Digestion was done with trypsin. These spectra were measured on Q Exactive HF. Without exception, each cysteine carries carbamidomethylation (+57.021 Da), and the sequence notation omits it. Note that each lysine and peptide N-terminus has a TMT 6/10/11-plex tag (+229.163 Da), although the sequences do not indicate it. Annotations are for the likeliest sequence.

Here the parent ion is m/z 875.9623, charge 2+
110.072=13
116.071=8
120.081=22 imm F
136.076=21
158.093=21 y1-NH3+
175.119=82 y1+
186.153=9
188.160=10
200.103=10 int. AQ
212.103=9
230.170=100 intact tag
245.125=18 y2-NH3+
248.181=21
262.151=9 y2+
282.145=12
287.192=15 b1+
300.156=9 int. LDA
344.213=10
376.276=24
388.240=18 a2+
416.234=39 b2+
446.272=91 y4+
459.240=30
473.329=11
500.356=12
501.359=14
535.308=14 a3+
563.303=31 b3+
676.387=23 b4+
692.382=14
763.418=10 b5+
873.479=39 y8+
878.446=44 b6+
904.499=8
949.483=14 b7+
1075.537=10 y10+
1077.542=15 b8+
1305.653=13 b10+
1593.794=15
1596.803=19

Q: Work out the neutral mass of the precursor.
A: That works out to 1749.910 Da: (m/z − 1.00728) × 2.

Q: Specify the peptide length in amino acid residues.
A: Residues: 14.

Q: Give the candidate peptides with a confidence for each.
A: GEFLSDAQLDALSR
Chance of being right: 99%

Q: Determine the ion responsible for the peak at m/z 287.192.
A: Ion: b1+. m/z: 287.192. Corresponds to the first residue (G), charge 1+.

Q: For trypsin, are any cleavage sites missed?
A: Missed cleavages: none.

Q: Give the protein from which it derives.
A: C-phycocyanin beta subunit (cpcB1, P06539), residues 17 to 30 (shared; other genes: 1).